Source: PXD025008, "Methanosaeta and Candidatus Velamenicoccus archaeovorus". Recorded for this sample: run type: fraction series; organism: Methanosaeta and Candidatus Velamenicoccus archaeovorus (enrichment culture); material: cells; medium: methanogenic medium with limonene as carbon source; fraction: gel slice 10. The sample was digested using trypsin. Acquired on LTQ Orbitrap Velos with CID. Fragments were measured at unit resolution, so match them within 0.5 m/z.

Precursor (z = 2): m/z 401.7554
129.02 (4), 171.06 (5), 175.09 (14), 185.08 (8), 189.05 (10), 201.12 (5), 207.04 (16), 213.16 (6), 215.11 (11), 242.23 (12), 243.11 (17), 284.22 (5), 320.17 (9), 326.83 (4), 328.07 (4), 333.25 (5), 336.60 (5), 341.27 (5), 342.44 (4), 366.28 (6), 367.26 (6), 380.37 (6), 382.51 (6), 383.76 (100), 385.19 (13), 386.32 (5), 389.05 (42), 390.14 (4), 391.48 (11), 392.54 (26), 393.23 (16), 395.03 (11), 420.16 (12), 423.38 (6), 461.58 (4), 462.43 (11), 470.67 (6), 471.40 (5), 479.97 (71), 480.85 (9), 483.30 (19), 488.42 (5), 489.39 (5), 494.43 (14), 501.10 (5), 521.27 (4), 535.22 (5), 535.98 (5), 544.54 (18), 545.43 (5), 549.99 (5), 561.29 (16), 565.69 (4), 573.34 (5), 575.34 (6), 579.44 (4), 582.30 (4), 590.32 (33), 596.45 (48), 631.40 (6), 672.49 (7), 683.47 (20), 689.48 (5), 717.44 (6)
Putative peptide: LKQLIST
Reliability: 0.95
Modifications: none; Precursor mass error: +0.3 ppm; Explained intensity: 24%; Cleavages seen: 5 of 6; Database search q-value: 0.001; Neutral mass: 801.496 Da
Interpreted peaks: b5 596.45 | precursor-H2O++ 392.54 | b6 683.47 | b4 483.30 | y5 561.29 | y2 207.04 | b2 242.23 | y2-H2O 189.05 | y3 320.17 | y6 689.48 | b5-NH3 579.44